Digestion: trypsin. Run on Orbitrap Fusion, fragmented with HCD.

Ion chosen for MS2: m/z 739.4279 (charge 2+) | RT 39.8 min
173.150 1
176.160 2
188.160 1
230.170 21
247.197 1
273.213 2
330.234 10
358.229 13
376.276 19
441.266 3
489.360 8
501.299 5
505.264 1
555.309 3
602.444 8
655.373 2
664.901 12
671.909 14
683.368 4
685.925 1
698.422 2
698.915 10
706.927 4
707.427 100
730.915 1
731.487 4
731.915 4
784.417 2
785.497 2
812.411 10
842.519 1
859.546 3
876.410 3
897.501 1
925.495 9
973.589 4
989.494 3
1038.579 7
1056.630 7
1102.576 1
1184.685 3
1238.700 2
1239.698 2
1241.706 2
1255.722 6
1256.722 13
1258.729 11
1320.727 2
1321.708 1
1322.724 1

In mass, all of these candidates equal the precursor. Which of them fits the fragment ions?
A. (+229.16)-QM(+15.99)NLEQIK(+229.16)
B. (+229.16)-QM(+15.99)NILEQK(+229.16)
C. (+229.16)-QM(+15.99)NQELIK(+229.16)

C, sequence (+229.16)-QM(+15.99)NQELIK(+229.16). Ion matches (b and y): 8 for A, 6 for B and 11 for C.

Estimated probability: 99%
What each peak is: 230.170 (cleaved tag) | 330.234 (a1) | 358.229 (b1) | 376.276 (y1) | 441.266 (b2-CH4SO) | 489.360 (y2) | 505.264 (b2) | 555.309 (b3-CH4SO) | 602.444 (y3) | 683.368 (b4-CH4SO) | 707.427 (precursor-CH4SO^2) | 730.915 (precursor-NH3^2) | 731.487 (y4) | 812.411 (b5-CH4SO) | 842.519 (y5-NH3) | 859.546 (y5) | 876.410 (b5) | 925.495 (b6-CH4SO) | 973.589 (y6) | 989.494 (b6) | 1038.579 (b7-CH4SO) | 1056.630 (y7-CH4SO) | 1102.576 (b7)